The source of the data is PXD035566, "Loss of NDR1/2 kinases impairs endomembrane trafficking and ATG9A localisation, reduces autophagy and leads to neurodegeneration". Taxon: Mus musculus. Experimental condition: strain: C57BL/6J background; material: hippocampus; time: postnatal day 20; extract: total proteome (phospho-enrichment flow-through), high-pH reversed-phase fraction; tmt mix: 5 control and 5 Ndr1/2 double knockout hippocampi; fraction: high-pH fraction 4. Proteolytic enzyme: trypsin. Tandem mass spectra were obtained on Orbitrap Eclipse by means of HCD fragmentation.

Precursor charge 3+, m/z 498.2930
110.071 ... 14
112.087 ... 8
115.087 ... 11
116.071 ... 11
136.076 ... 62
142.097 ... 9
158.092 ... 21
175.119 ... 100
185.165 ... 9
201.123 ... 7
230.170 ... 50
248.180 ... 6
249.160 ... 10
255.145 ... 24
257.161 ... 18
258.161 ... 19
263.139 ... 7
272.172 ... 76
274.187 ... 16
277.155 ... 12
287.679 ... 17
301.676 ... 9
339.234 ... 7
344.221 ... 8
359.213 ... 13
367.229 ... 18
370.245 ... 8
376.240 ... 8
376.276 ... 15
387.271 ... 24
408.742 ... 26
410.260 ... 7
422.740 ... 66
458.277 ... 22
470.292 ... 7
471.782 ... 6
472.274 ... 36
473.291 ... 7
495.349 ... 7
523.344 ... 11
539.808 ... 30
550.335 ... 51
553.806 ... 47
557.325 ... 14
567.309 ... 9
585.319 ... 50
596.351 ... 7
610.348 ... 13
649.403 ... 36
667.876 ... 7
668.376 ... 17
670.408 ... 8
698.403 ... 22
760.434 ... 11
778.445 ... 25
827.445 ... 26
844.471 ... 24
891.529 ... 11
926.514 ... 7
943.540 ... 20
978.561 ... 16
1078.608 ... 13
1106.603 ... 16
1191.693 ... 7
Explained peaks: 175.119 (y(1) +R), 274.187 (y(2) +V), 387.271 (y(3) +L), 550.335 (y(4) +Y), 649.403 (y(5) +V), 778.445 (y(6) +E), 891.529 (y(7) +L), 978.561 (y(8) +S), 359.213 (b(1) +[TMT6plex]-E), 258.161 (b(2) 2+ +R), 301.676 (b(3) 2+ +S), 844.471 (b(5) +LE), 422.740 (b(5) 2+), 943.540 (b(6) +V), 472.274 (b(6) 2+), 1106.603 (b(7) +Y), 553.806 (b(7) 2+), 610.348 (b(8) 2+ +L), 158.092 (y(1)-NH3), 257.161 (y(2)-NH3), 370.245 (y(3)-NH3), 760.434 (y(6)-H2O), 585.319 (b(3)-NH3), 698.403 (b(4)-NH3), 827.445 (b(5)-NH3), 926.514 (b(6)-NH3), 1078.608 (a(7)), 201.123 (int. SL), 249.160 (int. YL-CO), 263.139 (int. VY), 277.155 (int. YL), 112.087 (imm. R-NH3), 136.076 (imm. Y), 230.170 (cleaved tag)
Best candidate: [TMT6plex]-ERSLEVYLVR 0.99
Formula: C64[13C]4H114N17[15N]O19 | Monoisotopic mass: 1491.8612 Da | Mass error: -2.7 ppm | Bond coverage: 9 of 9 | Protein: Ubiquitin carboxyl-terminal hydrolase 15 (Usp15, Q8R5H1) | Observed mass: 1491.857 Da